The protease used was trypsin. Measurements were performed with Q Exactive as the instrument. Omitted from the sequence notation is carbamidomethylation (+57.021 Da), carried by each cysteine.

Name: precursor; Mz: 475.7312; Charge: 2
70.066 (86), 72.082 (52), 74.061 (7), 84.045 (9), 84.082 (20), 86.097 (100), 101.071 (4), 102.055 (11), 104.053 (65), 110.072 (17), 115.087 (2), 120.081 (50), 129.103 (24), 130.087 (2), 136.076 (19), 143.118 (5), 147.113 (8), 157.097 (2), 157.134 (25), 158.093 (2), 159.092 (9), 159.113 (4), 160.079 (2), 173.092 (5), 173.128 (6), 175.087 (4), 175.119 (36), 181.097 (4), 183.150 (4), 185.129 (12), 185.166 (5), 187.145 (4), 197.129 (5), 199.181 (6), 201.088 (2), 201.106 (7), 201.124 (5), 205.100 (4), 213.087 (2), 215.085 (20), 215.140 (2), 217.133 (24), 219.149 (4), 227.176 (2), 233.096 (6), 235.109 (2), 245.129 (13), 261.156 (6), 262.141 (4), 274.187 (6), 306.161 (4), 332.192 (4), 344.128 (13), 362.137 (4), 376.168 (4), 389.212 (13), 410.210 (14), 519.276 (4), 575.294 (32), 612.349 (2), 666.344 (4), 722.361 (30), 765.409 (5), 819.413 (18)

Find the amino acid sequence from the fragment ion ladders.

Precursor neutral mass is 949.448 Da (m/z 475.7312, charge state 2+).

The y ladder begins at 19.018 (water plus a proton) and is read from the C-terminus:
y1 175.119: +156.101 = R
y3 389.212: +214.093 = maybe D + V; order not shown
y4 575.294: +186.082 = W
y5 722.361: +147.067 = F
y6 819.413: +97.052 = P
Spacing between the final y ion and MH+: 131.04 = M

These singly charged ions give only part of the sequence: MPFW<gap 214.093>R.

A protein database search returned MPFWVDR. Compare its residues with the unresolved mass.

Gap 214.093 -> VD (214.095)
Whole peptide: calculated 949.448 Da, measured 949.448.

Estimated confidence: 99%
Interpreted peaks: P immonium 70.066, V immonium 72.082, M immonium 104.053, F immonium 120.081, y1-NH3 158.093, W immonium 159.092, y1 175.119, a2 201.106, int(PF-CO) 217.133, int(PF) 245.129, b3 376.168, y3 389.212, y6^2 410.210, y4 575.294, y5 722.361, y6 819.413